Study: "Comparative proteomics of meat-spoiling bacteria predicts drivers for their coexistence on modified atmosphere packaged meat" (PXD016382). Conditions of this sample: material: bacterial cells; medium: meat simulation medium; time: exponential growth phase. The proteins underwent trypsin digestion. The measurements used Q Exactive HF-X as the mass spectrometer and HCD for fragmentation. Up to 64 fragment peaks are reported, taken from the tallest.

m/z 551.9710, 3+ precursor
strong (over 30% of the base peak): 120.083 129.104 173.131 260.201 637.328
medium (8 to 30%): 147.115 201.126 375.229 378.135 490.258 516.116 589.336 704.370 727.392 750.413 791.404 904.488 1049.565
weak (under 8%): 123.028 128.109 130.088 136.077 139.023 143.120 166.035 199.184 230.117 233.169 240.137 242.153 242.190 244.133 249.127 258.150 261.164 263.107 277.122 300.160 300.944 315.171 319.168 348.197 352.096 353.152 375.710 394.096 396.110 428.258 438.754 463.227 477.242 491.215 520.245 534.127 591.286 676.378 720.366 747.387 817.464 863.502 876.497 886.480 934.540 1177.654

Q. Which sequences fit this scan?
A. SLFEKDALIFDDLK [very high]

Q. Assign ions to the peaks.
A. 120.083 (imm. F), 129.104 (y1-H2O), 130.088 (y1-NH3), 147.115 (y1), 173.131 (a2), 201.126 (b2), 233.169 (internal-LF-CO), 240.137 (internal-EK-H2O), 242.190 (y2-H2O), 244.133 (internal-KD), 249.127 (internal-FE-CO), 258.150 (internal-EK), 260.201 (y2), 261.164 (internal-LF), 263.107 (internal-FD), 277.122 (internal-FE), 300.160 (internal-DAL), 315.171 (internal-KDA), 319.168 (y5^2), 348.197 (b3), 375.229 (y3), 375.710 (y6^2), 378.135 (internal-FDD), 428.258 (internal-KDAL), 477.242 (b4), 490.258 (y4), 520.245 (internal-FEKD), 589.336 (y10^2), 637.328 (y5), 720.366 (b6), 727.392 (y12^2), 750.413 (y6), 791.404 (b7), 863.502 (y7), 876.497 (a8), 886.480 (b8-H2O), 904.488 (b8), 934.540 (y8), 1049.565 (y9), 1177.654 (y10)

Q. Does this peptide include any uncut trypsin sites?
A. 1 (after K5).

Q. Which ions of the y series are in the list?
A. y1, y2, y3, y4, y5, y6, y7, y8, y9, y10 and y12.

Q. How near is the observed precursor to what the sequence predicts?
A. The expected m/z is 551.9627, making the error +15.1 ppm.

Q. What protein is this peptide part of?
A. Aldose 1-epimerase family protein (CNY62_12145, A0A291KIQ8, Brochothrix thermosphacta), residues 309 to 322 (other genes whose proteins hold it: 1).